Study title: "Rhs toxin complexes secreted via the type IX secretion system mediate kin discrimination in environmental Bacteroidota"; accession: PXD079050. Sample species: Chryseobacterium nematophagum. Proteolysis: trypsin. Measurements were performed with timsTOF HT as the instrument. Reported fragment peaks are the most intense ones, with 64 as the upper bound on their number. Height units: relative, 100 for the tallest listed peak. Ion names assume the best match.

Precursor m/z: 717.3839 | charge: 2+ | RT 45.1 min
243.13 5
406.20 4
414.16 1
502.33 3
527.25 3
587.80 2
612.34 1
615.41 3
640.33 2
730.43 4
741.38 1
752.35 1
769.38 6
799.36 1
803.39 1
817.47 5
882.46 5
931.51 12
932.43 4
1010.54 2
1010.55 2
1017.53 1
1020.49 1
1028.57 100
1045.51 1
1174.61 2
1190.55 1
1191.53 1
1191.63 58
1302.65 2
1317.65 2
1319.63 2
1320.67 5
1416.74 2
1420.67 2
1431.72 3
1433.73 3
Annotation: 502.33 -> y_4 | 615.41 -> y_5 +I | 730.43 -> y_6 +D | 817.47 -> y_7 +S | 931.51 -> y_8 +N | 1028.57 -> y_9 +P | 1191.63 -> y_10 +Y | 1320.67 -> y_11 +E | 243.13 -> b_2 +IE | 406.20 -> b_3 +Y | 932.43 -> b_8 | 1045.51 -> b_9 +L | 1010.55 -> y_9-H2O | 587.80 -> y_10-NH3++ | 1302.65 -> y_11-H2O | 1017.53 -> a_9 | 414.16 -> internal-PNSD | 527.25 -> internal-PNSDI | 640.33 -> internal-PNSDIL
Suggested sequence: IEYPNSDILEIK (99%)
Bonds covered: 9 of 11; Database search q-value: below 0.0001